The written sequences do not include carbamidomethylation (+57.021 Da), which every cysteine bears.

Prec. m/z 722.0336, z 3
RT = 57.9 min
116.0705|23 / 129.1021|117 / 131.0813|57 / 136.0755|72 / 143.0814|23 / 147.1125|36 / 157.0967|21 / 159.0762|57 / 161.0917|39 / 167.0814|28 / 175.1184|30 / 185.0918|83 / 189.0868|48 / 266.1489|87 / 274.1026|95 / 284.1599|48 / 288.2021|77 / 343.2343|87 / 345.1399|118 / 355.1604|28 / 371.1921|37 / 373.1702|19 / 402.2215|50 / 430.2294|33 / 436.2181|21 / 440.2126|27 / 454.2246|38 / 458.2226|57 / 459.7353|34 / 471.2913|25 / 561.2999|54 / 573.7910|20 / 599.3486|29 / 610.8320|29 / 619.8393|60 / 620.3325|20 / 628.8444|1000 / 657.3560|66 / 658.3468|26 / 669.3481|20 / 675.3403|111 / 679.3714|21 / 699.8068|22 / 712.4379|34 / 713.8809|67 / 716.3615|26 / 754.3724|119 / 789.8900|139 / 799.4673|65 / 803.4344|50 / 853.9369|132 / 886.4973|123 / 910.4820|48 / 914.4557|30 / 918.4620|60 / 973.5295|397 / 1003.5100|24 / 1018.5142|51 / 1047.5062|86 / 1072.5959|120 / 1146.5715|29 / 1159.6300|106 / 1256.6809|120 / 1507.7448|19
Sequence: SADALKAPTYVEDKNSGELR
Confidence: almost certain, 99%
Modified residues: none; Mass error: -0.8 ppm; From protein: Large ribosomal subunit protein bL32 (rpmF, Q1MAD1); Species: Rhizobium johnstonii
What each peak is: 175.1184 y1; 288.2021 y2; 561.2999 y5; 675.3403 y6; 803.4344 y7; 402.2215 y7 2+; 918.4620 y8; 459.7353 y8 2+; 1047.5062 y9; 1146.5715 y10; 573.7910 y10 2+; 1507.7448 y13; 754.3724 y13 2+; 789.8900 y14 2+; 853.9369 y15 2+; 910.4820 y16 2+; 1003.5100 y18 2+; 669.3481 y18 3+; 159.0762 b2; 274.1026 b3; 345.1399 b4; 458.2226 b5; 657.3560 b7; 1018.5142 b10; 440.2126 b5-H2O; 131.0813 a2; 430.2294 a5; 716.3615 precursor-NH3 3+; 371.1921 int(ADAL); 136.0755 immonium Y
Looks chimeric with: STPSVSSSLQQPVK (2+, m/z 722.88): 147.1125 y1; 189.0868 b2; 343.2343 y3; 373.1702 b4; 471.2913 y4; 599.3486 y5; 712.4379 y6; 799.4673 y7; 886.4973 y8; 973.5295 y9; 1072.5959 y10; 1159.6300 y11; 1256.6809 y12

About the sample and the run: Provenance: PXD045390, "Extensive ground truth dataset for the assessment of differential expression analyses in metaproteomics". The protein sample was treated with trypsin for digestion. Run on Orbitrap Exploris 480, fragmented with HCD.